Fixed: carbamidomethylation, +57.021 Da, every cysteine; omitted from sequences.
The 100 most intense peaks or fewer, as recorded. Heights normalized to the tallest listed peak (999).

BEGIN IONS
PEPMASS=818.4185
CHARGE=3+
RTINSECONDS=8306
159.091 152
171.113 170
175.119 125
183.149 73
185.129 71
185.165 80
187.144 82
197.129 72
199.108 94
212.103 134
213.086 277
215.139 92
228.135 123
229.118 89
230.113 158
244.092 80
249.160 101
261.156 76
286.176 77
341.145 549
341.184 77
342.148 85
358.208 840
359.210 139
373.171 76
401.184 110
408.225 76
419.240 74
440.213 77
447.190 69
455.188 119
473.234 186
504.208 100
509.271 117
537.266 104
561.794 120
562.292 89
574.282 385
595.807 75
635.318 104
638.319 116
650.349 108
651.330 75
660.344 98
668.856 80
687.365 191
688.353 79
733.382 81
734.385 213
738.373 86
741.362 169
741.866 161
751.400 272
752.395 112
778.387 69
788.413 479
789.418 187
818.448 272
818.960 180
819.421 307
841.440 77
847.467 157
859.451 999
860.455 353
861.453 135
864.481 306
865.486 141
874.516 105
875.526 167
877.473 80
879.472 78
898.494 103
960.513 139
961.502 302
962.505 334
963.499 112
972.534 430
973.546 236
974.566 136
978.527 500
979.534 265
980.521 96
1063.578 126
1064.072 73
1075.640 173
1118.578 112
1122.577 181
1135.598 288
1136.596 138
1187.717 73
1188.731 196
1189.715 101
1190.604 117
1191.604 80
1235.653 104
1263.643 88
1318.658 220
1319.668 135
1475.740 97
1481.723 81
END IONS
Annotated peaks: y(2) 261.156, y(3) 358.208, y(4) 473.234, y(5) 574.282, y(6) 687.365, y(7) 788.413, y(8) 859.451, y(9) 972.534, y(10) 1135.598, y(13) 1475.740, y(13)^2 738.373, b(2) 199.108, b(5) 509.271, b(6) 638.319, b(7) 751.400, b(8) 864.481, b(9) 978.527, b(11) 1190.604, b(12) 1318.658, b(13) 1481.723, y(3)-NH3 341.184, y(8)-H2O 841.440, y(10)-NH3 1118.578, b(7)-H2O 733.382, b(9)-H2O 960.513, b(9)-NH3 961.502, a(2) 171.113, int IA 185.129, int TI-CO 187.144, int TI-H2O 197.129, int PN 212.103, int PD 213.086, int TI 215.139, int LN 228.135, int VE 229.118, int DQ 244.092, int IAT 286.176, int PDQ 341.145, int PPNV 408.225, int PNVE 440.213, int NPDQ 455.188, int PDQY 504.208, int PPNVE 537.266, int PPNVEI 650.349, int PDQ+i 342.148, y(3)+i 359.210, y(7)+i 789.418, y(8)+i 860.455, y(8)+2i 861.453, b(8)+i 865.486, b(9)-NH3+i 962.505, b(9)-NH3+2i 963.499, y(9)+i 973.546, b(9)+i 979.534, y(10)+i 1136.596, b(11)+i 1191.604, b(12)+i 1319.668
Peptide candidates:
  TPPNVEILNPDQYIATITDPNK (0.90)
Formula: C109H173N27O37
Precursor error: -6.1 ppm
Intensity explained: 68%
Bonds covered: 16 of 21
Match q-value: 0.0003
Protein: DNA-directed RNA polymerase subunit alpha (rpoA, O66483)
Location: 115-136
Protein's organism: Aquifex aeolicus
Neutral mass: 2452.234 Da
Order not shown by the fragments: T1-P2, P3-V5, P10-D11, N21-K22

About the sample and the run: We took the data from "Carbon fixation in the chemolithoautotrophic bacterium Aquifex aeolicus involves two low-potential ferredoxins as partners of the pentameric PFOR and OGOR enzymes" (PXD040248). The sample was prepared from Aquifex aeolicus. Sample conditions: strain: VF5; material: cells; medium: SME mineral medium with thiosulfate under H2/CO2; time: late exponential phase; extract: total protein extract (5% SDS), S-Trap digestion. The proteins underwent trypsin digestion. MS instrument: Q Exactive | fragmentation: HCD.